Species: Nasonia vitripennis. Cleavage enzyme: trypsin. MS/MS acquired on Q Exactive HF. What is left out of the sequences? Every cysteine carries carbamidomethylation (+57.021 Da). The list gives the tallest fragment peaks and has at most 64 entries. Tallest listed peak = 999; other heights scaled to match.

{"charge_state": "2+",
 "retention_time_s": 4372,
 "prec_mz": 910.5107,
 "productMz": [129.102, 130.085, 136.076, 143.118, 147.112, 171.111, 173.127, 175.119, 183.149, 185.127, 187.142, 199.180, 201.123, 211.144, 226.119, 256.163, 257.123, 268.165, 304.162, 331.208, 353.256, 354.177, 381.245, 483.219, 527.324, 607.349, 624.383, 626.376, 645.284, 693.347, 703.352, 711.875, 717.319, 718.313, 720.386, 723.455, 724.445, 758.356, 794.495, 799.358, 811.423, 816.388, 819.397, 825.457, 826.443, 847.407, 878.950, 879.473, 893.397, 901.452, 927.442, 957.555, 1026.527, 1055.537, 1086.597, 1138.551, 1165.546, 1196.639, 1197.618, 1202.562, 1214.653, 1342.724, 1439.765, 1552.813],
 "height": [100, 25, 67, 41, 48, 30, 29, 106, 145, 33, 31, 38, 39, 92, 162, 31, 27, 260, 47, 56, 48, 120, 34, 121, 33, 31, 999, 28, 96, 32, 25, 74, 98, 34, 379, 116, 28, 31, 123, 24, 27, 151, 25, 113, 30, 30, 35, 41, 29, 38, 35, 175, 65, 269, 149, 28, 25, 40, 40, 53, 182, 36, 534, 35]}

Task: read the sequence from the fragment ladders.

Given a precursor m/z of 910.5107 and a charge of 2+, the neutral mass equals 1819.007 Da.

Series: y; read from: C-terminus; start: water plus a proton (19.018):
y1 175.119: +156.101 = R
y ion 331.208: +156.089 = possibly R, or G + V
y ion 527.324: +196.116 = possibly P + V
y ion 624.383: +97.059 = P
y ion 723.455: +99.072 = V
y ion 794.495: +71.040 = A
y ion 957.555: +163.060 = Y
y ion 1086.597: +129.042 = E
y ion 1214.653: +128.056 = Q
y ion 1342.724: +128.071 = Q
y ion 1439.765: +97.041 = P
From the end of the y ladder to the whole peptide (MH+): 380.25 = residues left unassigned

From the N-terminus, the b series, with one proton (1.007) as its origin:
b2 171.111: +170.104 = possibly A + V, or G + L/I
b3 268.165: +97.054 = P
b4 381.245: +113.080 = L/I
b ion 1026.527: +645.282 = residues left unassigned
b ion 1196.639: +170.112 = possibly A + V, or G + L/I

Partial sequence: <170.104>PLPQQEYAVP<196.116><156.089>R. Each L may be isoleucine.

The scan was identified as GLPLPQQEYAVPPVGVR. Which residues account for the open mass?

GL weighs 170.106, for the gap of 170.104.
PV weighs 196.121, for the gap of 196.116.
GV weighs 156.090, for the gap of 156.089.
Calculated mass 1818.999 Da; observed 1819.007 Da.

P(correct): 0.99
Identified fragments: 136.08 is Y immonium, 143.12 is a2, 171.11 is b2, 175.12 is y1, 183.15 is internal LP-28, 211.14 is internal LP, 226.12 is internal PQ, 257.12 is internal QQ, 268.17 is b3, 331.21 is y3, 353.26 is a4, 354.18 is internal PQQ, 381.25 is b4, 483.22 is internal PQQE, 527.32 is y5, 607.35 is y6-17, 624.38 is y6, 711.88 is y13-17^2, 717.32 is internal PQQEYA, 720.39 is y13^2, 723.46 is y7, 794.50 is y8, 825.46 is y15^2, 957.56 is y9, 1026.53 is b9, 1086.60 is y10, 1196.64 is b11, 1197.62 is y11-17, 1214.65 is y11, 1342.72 is y12, 1439.77 is y13